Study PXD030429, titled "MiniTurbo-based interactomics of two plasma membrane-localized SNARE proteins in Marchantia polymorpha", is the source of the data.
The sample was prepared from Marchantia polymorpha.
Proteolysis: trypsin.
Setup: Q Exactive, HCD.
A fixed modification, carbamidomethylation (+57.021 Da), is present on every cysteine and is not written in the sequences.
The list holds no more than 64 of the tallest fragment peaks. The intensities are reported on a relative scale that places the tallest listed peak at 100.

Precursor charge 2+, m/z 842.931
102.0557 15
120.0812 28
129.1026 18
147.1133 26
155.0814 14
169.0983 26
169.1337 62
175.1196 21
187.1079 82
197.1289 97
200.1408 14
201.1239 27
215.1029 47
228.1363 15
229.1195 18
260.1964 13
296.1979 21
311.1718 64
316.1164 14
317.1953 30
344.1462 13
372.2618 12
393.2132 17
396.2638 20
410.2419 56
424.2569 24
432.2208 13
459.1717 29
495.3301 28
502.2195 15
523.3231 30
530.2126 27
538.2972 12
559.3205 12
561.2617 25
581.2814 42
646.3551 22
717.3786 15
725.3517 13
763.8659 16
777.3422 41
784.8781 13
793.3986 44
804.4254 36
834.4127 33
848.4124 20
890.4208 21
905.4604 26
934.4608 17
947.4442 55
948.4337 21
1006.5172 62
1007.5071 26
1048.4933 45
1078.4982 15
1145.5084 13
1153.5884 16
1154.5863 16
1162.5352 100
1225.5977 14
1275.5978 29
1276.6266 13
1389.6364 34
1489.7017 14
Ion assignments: y1 +R 175.1196, y3 +AA 317.1953, y4 +D 432.2208, y5 +E 561.2617, y7 +TD 777.3422, y8 +I 890.4208, y9 +G 947.4442, y10 +T 1048.4933, y11 +N 1162.5352, y12 +I 1275.5978, y15^2 +PVN 793.3986, b2 +VP 197.1289, b3 +V 296.1979, b4 +N 410.2419, b5 +I 523.3231, y11-17 1145.5084, y15-17^2 784.8781, b4-17 393.2132, a2 169.1337, a5 495.3301, p-17^2 834.4127, int. NI-28 200.1408, int. NI 228.1363, int. PVN 311.1718, int. EDA 316.1164, int. PVNI 424.2569, int. PVNIN 538.2972, Imm-E 102.0557
Leading candidate: VPVNINTGITDEDAAR
Reliability: 0.99
Modified residues: none; Calculated mass: 1683.8428 Da; Share of listed intensity explained: 52%; Bonds covered: 13 of 15; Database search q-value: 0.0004; Measured neutral mass: 1683.847 Da